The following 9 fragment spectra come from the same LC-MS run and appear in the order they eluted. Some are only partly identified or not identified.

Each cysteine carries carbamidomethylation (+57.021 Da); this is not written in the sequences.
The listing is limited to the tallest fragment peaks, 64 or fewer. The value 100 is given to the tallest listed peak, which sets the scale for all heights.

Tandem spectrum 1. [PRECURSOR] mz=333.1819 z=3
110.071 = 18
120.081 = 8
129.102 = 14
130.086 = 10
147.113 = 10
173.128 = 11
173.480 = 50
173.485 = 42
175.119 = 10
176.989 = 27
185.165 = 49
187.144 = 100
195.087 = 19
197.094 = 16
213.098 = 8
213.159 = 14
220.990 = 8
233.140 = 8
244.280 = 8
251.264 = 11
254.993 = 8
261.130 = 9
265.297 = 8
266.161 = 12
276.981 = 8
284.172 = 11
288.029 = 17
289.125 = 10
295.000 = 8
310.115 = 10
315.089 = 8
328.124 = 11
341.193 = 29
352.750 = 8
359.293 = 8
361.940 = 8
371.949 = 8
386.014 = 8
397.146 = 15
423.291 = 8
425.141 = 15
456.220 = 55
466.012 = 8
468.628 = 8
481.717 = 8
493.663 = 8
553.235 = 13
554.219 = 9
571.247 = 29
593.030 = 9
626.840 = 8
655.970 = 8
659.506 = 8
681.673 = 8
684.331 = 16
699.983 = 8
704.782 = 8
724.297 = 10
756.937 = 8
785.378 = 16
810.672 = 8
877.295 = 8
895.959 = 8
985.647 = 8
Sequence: IVTLDN(+0.98)GHK (confidence 99%)
Interpreted peaks:
ion	m/z
y1 +K	147.113
y2 +H	284.172
y3 +G	341.193
y4 +N(+0.98)	456.220
y5 +D	571.247
y6 +L	684.331
y7 +T	785.378
b2 +IV	213.159
y1-H2O	129.102
y1-NH3	130.086
y2-H2O	266.161
y5-H2O	553.235
y5-NH3	554.219
a2	185.165
int N(+0.98)GH	310.115
int DN(+0.98)GH	425.141
immonium H	110.071

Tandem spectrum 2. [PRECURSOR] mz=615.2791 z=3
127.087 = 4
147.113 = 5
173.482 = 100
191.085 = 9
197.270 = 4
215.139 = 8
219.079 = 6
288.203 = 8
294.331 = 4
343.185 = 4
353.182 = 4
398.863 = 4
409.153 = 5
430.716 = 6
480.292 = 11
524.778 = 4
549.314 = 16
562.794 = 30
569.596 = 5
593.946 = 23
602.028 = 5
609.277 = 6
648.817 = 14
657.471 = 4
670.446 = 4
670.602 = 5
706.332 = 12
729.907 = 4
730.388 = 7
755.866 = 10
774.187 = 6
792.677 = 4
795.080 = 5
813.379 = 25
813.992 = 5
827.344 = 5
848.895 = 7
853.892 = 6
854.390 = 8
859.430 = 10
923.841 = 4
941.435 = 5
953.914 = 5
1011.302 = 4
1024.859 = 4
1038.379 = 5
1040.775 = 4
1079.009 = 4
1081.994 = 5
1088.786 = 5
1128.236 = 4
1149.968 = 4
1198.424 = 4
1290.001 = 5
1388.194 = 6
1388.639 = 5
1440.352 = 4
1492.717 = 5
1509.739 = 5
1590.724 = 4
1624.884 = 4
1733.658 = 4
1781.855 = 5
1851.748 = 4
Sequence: M(+15.99)ADVDGN(+0.98)GHIDREELR (confidence 90%)
Interpreted peaks:
ion	m/z
y2 +LR	288.203
y9(2+)	562.794
y11(2+) +GN(+0.98)	648.817
y12(2+) +D	706.332
y13(2+) +V	755.866
y14(2+) +D	813.379
y15(2+) +A	848.895
b2 +M(+15.99)A	219.079
y5-NH3(2+)	343.185
y13-H2O	1492.717
a2	191.085
parent-CH4SO(3+)	593.946
parent-H2O(3+)	609.277

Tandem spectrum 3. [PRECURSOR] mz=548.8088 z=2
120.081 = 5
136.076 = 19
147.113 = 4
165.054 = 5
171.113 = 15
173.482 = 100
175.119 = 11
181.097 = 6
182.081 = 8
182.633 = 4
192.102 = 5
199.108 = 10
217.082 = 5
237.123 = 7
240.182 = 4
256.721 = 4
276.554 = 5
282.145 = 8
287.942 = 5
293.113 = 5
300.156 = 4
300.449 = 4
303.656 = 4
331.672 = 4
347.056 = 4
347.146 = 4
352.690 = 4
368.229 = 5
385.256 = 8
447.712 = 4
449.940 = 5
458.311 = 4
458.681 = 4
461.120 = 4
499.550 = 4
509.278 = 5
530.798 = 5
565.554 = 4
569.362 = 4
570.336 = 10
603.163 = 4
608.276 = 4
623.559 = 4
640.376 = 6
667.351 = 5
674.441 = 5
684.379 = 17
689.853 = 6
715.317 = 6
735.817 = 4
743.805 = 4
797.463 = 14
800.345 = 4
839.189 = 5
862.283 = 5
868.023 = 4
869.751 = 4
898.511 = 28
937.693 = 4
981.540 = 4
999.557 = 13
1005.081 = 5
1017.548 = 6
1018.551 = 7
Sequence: PTTLNGQPLR (confidence 99%)
Interpreted peaks:
ion	m/z
y1 +R	175.119
y3 +PL	385.256
y5 +GQ	570.336
y6 +N	684.379
y7 +L	797.463
y8 +T	898.511
y9 +T	999.557
b2 +PT	199.108
b3 +T	300.156
y3-NH3	368.229
y6-NH3	667.351
y9-H2O	981.540
b2-H2O	181.097
b3-H2O	282.145
a2	171.113

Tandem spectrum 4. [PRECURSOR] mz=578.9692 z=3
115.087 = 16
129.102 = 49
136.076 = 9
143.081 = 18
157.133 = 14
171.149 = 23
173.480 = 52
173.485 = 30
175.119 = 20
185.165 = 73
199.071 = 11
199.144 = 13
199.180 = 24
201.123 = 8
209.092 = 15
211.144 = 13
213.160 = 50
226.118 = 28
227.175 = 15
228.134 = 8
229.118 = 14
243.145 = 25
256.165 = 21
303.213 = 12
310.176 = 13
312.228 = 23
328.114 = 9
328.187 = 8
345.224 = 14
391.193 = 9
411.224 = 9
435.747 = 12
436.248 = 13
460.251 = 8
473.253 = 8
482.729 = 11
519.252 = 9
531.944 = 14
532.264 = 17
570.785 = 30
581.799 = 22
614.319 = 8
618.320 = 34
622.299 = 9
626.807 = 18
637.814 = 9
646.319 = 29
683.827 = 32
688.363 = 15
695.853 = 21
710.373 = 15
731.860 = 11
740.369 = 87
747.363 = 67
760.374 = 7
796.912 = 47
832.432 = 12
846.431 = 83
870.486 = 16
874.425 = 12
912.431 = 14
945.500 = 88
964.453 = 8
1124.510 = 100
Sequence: AAILNKPDSDEGLTYK (confidence 99%)
Interpreted peaks:
ion	m/z
y2 +YK	310.176
y3 +T	411.224
y6 +EGL	710.373
y8 +SD	912.431
y10 +PD	1124.510
y11(2+) +K	626.807
y12(2+) +N	683.827
y13(2+) +L	740.369
y14(2+) +I	796.912
y15(2+) +A	832.432
b2 +AA	143.081
b3 +I	256.165
y1-H2O	129.102
y13-NH3(2+)	731.860
a2	115.087
immonium Y	136.076

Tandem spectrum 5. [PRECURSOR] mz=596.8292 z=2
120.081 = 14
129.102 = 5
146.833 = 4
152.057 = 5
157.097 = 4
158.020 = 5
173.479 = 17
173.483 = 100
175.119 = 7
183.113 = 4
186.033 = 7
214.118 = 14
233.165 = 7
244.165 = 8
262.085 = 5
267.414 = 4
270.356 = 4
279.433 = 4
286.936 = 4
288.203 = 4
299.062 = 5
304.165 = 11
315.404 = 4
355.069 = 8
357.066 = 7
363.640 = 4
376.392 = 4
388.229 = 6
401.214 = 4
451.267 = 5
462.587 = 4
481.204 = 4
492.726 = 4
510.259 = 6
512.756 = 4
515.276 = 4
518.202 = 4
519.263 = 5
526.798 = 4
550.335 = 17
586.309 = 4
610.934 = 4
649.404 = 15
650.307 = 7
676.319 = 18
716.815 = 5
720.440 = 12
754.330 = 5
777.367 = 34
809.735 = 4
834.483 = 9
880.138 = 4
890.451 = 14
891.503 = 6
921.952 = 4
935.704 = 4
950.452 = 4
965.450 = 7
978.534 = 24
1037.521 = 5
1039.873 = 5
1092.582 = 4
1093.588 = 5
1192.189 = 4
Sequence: VNSGNAVVYLR picked at isotope +1 (confidence 99%)
Interpreted peaks:
ion	m/z
y1 +R	175.119
y2 +L	288.203
y3 +Y	451.267
y4 +V	550.335
y5 +V	649.404
y6 +A	720.440
y7 +N	834.483
y8 +G	891.503
y9 +S	978.534
y10 +N	1092.582
b2 +VN	214.118
y10 isotope	1093.588

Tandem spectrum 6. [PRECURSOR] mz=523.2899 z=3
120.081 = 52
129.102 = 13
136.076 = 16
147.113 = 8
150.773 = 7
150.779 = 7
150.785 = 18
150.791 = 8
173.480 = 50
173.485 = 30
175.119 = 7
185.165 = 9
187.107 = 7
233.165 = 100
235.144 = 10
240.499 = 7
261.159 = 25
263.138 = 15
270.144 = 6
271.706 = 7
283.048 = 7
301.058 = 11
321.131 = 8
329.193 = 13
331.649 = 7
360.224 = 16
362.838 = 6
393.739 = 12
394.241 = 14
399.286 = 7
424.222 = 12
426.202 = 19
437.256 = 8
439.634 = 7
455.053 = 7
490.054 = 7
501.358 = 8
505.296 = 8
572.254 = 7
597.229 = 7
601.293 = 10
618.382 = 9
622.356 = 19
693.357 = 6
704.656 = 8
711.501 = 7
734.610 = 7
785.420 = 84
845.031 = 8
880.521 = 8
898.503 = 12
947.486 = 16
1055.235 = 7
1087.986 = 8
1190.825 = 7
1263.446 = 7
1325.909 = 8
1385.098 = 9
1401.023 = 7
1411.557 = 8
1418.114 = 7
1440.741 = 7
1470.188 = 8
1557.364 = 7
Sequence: APVADAPASPALSALSK picked at isotope +2 (confidence 65%)
Interpreted peaks:
ion	m/z
y1 +K	147.113
y5	505.296
y6 +L	618.382
y8(2+) +PA	393.739
y9(2+) +S	437.256
b8	693.357
y1-H2O	129.102
y8(2+) isotope	394.241

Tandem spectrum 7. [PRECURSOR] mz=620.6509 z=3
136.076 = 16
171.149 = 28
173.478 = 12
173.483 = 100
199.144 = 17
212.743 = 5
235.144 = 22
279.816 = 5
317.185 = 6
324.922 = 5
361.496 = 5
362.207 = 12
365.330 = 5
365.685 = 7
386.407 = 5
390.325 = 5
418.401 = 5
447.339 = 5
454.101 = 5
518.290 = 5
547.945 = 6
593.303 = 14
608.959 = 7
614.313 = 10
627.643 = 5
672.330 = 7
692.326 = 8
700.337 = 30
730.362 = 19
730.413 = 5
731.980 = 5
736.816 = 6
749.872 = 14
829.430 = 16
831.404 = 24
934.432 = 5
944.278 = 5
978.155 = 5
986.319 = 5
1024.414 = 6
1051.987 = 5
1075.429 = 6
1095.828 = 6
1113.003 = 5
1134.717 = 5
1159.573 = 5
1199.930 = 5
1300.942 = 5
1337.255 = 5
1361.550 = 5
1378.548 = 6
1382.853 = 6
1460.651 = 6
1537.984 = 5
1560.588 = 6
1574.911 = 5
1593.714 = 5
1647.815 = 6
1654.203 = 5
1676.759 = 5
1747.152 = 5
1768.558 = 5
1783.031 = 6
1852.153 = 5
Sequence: VVYVGDGNNIVHSW(+31.99)LR (confidence 85%)
Interpreted peaks:
ion	m/z
y4	593.303
y5 +H	730.362
y5(2+)	365.685
y6 +V	829.430
y10(2+)	614.313
y12(2+) +GD	700.337
y13(2+) +V	749.872
y14(2+) +Y	831.404
b2 +VV	199.144
b3 +Y	362.207
b7-H2O	672.330
a2	171.149
immonium Y	136.076

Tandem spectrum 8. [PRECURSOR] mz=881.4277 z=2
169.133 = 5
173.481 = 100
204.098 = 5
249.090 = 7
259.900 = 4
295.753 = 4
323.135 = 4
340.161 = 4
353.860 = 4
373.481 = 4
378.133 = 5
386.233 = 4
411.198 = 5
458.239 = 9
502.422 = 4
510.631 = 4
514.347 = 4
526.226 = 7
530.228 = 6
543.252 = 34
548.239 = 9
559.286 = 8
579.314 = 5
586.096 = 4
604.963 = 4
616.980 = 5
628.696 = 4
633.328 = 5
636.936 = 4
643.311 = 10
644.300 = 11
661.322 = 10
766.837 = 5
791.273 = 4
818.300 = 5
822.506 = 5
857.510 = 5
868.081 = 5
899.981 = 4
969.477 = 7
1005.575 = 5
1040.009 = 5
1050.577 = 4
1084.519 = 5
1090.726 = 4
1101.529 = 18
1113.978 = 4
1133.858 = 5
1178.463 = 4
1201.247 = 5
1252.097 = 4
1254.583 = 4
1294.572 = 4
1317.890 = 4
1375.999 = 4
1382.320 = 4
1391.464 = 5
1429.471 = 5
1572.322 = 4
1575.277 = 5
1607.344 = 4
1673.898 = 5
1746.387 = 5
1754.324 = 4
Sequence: M(+15.99)TELGIPVFNTPGANAN (confidence 90%)
Interpreted peaks:
ion	m/z
y2 +AN	204.098
y6	543.252
y7 +T	644.300
y11	1101.529
b2 +M(+15.99)T	249.090
b3 +E	378.133
b5 +LG	548.239
b6 +I	661.322
y6-NH3	526.226
b5-H2O	530.228
b6-H2O	643.311
a6	633.328
int PGAN	340.161
int PGANA	411.198
int PVFN	458.239
int PVFNT	559.286

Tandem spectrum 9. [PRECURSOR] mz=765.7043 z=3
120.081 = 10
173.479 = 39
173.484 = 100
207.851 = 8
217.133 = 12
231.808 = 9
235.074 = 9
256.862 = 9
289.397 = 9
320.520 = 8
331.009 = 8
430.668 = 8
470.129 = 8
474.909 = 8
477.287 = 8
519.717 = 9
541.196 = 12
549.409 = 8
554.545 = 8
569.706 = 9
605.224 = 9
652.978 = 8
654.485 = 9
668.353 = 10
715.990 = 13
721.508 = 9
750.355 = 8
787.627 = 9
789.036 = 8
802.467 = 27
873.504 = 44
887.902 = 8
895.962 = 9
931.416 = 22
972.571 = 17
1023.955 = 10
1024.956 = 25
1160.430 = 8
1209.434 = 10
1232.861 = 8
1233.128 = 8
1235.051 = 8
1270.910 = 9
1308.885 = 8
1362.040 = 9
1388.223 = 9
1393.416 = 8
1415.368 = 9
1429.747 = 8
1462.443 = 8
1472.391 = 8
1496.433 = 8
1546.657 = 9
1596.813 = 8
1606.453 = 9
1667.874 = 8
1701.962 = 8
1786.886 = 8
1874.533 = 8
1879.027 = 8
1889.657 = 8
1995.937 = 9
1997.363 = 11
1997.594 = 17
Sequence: SM(+15.99)INNCCQGGALVAGILTGDVK picked at isotope +1 (confidence 60%)
Interpreted peaks:
ion	m/z
y8	802.467
y9 +A	873.504
y10 +V	972.571
b2 +SM(+15.99)	235.074
b11	1209.434

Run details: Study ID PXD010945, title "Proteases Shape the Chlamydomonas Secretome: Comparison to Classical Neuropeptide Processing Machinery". Organism: Chlamydomonas reinhardtii. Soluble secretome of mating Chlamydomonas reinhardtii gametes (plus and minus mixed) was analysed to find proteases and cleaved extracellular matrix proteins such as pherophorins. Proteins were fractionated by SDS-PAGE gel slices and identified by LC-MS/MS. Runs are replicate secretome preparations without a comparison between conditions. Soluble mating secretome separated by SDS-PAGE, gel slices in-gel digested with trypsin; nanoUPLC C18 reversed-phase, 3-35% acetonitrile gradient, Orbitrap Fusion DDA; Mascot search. Proteolysis: trypsin. MS2 spectra: HCD, acquired on Orbitrap Fusion.